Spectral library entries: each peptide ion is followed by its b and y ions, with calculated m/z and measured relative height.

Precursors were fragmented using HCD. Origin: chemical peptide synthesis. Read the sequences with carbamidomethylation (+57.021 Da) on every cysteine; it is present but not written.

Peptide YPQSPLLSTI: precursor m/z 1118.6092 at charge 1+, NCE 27
[233.150, 2%] (y2)
[261.123, 7%] (b2)
[320.182, 2%] (y3)
[389.182, 9%] (b3)
[433.266, 5%] (y4)
[476.214, 41%] (b4)
[573.267, 6%] (b5)
[643.403, 100%] (y6)
[686.351, 43%] (b6)
[730.435, 28%] (y7)
[799.435, 83%] (b7)
[858.493, 13%] (y8)
[886.467, 30%] (b8)
[955.546, 25%] (y9)
[987.515, 16%] (b9)

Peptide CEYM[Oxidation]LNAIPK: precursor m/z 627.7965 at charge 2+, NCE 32
[147.113, 17%] (y1)
[244.166, 100%] (y2)
[290.081, 26%] (b2)
[357.250, 4%] (y3)
[453.144, 13%] (b3)
[600.179, 8%] (b4)
[655.414, 8%] (y6)
[802.449, 5%] (y7)
[898.343, 8%] (b7)
[965.512, 13%] (y8)
[1094.555, 3%] (y9)

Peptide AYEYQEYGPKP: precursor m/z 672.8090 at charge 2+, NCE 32
[116.071, 19%] (y1)
[235.108, 89%] (b2)
[244.166, 5%] (y2)
[341.218, 13%] (y3)
[364.150, 29%] (b3)
[398.240, 44%] (y4)
[409.706, 1%] (y7^2)
[491.237, 2%] (y8^2)
[527.214, 4%] (b4)
[561.303, 39%] (y5)
[637.290, 1%] (y10^2)
[690.346, 31%] (y6)
[784.315, 3%] (b6)
[818.404, 37%] (y7)
[981.468, 100%] (y8)
[1110.510, 93%] (y9)
[1273.573, 3%] (y10)

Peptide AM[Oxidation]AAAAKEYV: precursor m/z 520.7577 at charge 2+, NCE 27
[118.086, 22%] (y1)
[219.080, 100%] (b2)
[281.150, 22%] (y2)
[290.117, 72%] (b3)
[316.165, 1%] (b7^2)
[361.154, 25%] (b4)
[380.687, 7%] (b8^2)
[410.192, 2%] (y3)
[411.721, 1%] (y8^2)
[432.191, 12%] (b5)
[462.218, 12%] (b9^2)
[485.239, 19%] (y9^2)
[503.228, 8%] (b6)
[538.287, 19%] (y4)
[609.324, 26%] (y5)
[631.323, 2%] (b7)
[680.361, 40%] (y6)
[751.398, 39%] (y7)
[760.366, 20%] (b8)
[822.436, 95%] (y8)
[923.429, 14%] (b9)
[969.471, 1%] (y9)